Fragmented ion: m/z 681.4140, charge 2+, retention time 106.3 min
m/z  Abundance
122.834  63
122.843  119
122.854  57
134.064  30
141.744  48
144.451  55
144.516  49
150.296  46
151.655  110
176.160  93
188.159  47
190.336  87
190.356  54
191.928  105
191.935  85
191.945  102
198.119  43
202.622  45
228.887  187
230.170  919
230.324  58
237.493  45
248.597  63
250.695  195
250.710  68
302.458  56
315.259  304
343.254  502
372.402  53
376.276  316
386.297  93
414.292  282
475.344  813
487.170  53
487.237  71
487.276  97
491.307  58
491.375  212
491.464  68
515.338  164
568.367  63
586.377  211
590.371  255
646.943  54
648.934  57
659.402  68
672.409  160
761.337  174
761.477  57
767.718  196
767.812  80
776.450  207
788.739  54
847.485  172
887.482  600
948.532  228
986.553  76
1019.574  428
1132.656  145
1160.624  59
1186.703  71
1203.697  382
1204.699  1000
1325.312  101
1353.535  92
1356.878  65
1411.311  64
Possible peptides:
1) [TMT6plex]-IATAWDVK[TMT6plex] - 0.99
Modified residues: a TMT 6/10/11-plex tag on the N-terminus and a TMT 6/10/11-plex tag on K8
Neutral mass: 1360.813 Da
Stretches of unproven order: none
Annotated peaks: {"376.276": "y1", "475.344": "y2", "590.371": "y3", "776.450": "y4", "847.485": "y5", "948.532": "y6", "1019.574": "y7", "343.254": "b1", "414.292": "b2", "515.338": "b3", "586.377": "b4", "887.482": "b6", "986.553": "b7", "568.367": "b4-H2O", "315.259": "a1", "386.297": "a2", "672.409": "prec-H2O^2", "230.170": "cleaved tag"}

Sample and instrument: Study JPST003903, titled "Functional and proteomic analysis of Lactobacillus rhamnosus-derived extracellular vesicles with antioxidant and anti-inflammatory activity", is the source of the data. Taxon: Lacticaseibacillus rhamnosus. Sample details: strain: BS-Pro-8 (KCTC 15876BP); material: bacterial vesicles (extracellular vesicles and cell-derived vesicles, pooled); method: TMT 6-plex, nano-LC C18, Orbitrap Exploris 480; tmt channels: extracellular vesicles and cell-derived vesicles. Protein digestion was performed with trypsin. Tandem mass spectra were obtained by HCD.